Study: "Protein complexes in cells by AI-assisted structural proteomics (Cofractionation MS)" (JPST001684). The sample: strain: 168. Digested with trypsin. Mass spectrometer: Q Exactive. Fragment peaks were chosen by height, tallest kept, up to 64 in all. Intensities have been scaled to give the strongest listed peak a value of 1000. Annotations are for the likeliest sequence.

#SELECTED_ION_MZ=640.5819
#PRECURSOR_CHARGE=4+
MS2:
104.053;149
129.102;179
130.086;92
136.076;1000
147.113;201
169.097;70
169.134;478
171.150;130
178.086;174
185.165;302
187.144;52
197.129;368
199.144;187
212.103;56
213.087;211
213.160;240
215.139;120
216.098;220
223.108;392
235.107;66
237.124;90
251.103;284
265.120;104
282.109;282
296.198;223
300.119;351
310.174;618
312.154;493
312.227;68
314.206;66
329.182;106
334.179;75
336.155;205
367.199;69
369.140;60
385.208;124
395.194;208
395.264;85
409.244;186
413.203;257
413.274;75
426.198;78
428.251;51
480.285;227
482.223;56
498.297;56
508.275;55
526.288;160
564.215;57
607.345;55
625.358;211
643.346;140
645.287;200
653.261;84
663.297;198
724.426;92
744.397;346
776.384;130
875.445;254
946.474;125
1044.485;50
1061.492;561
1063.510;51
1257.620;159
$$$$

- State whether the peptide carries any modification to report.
  The answer is no.

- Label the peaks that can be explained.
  {"147.11": "y1", "310.17": "y2", "409.24": "y3", "480.29": "y4", "643.35": "y5", "744.40": "y6", "946.47": "y8", "1061.49": "y9", "1257.62": "y11", "251.10": "b2", "663.30": "b6", "776.38": "b7", "875.45": "b8", "129.10": "y1-H2O", "130.09": "y1-NH3", "1044.49": "y9-NH3", "645.29": "b6-H2O", "223.11": "a2", "169.13": "int(PV-CO)", "171.15": "int(VV-CO)", "185.17": "int(IV-CO)", "187.14": "int(LT-CO)", "197.13": "int(PV)", "199.14": "int(VV)", "212.10": "int(NP)", "213.09": "int(PD)", "213.16": "int(IV)", "215.14": "int(LT)", "216.10": "int(TN)", "235.11": "int(YA)", "237.12": "int(TY-CO)", "265.12": "int(TY)", "282.11": "int(SPD-H2O)", "296.20": "int(SII-H2O)", "300.12": "int(SPD)", "312.15": "int(PVD)", "312.23": "int(IVV)", "314.21": "int(SII)", "329.18": "int(LTN)", "334.18": "int(YAV)", "336.16": "int(TYA)", "413.20": "int(PDSI)", "413.27": "int(SIIV)", "426.20": "int(NPVD)", "428.25": "int(VLTN)", "526.29": "int(PDSII)", "625.36": "int(PDSIIV)", "104.05": "imm M", "136.08": "imm Y"}

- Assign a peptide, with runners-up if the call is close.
  * YSPDSIIVVLTNPVDAMTYAVYK (confidence 0.99)

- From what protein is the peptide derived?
  Malate dehydrogenase (mdh, P49814), residues 114 to 136.

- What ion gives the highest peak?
  m/z 136.076 corresponds to imm Y, i.e. the immonium ion of tyrosine.